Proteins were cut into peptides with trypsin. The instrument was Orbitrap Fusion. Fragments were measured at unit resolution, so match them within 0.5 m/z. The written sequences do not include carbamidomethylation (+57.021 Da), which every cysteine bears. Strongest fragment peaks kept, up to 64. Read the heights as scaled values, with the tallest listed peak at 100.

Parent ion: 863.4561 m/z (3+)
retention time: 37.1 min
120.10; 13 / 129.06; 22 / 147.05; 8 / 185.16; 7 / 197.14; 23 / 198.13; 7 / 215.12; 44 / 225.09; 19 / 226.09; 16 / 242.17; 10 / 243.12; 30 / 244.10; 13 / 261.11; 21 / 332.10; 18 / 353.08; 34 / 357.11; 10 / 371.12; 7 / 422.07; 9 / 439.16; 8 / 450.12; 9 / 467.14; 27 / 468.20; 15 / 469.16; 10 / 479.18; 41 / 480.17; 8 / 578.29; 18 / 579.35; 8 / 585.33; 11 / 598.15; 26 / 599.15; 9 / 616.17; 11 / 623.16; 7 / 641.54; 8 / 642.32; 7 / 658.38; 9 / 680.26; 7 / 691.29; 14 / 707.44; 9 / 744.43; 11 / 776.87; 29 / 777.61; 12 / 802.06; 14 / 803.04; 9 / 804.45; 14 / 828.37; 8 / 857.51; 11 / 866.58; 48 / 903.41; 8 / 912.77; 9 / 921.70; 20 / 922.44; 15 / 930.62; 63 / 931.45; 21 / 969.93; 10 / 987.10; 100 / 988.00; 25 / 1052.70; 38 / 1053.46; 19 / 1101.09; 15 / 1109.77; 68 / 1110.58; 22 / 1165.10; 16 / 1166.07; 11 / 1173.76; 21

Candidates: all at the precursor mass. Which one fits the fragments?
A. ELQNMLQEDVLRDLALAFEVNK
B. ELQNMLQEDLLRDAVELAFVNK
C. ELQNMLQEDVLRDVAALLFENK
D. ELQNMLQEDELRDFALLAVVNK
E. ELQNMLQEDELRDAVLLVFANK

E, namely ELQNMLQEDELRDAVLLVFANK.

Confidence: 0.90
Marked peaks: 120.10 [imm(F)], 129.06 [y1-H2O], 147.05 [y1], 215.12 [a2], 225.09 [b2-H2O], 243.12 [b2], 261.11 [y2], 332.10 [y3], 353.08 [b3-H2O], 371.12 [b3], 467.14 [b4-H2O], 479.18 [y4], 480.17 [y4 isotope], 578.29 [y5], 579.35 [y5 isotope], 598.15 [b5-H2O], 599.15 [b5-H2O isotope], 616.17 [b5], 623.16 [y11++], 658.38 [y17+++], 680.26 [y12++], 691.29 [y6], 744.43 [y13++], 802.06 [y14++], 804.45 [y7], 866.58 [y15++], 903.41 [y8], 930.62 [y16++], 987.10 [y17++], 1052.70 [y18++], 1109.77 [y19++], 1173.76 [y20++]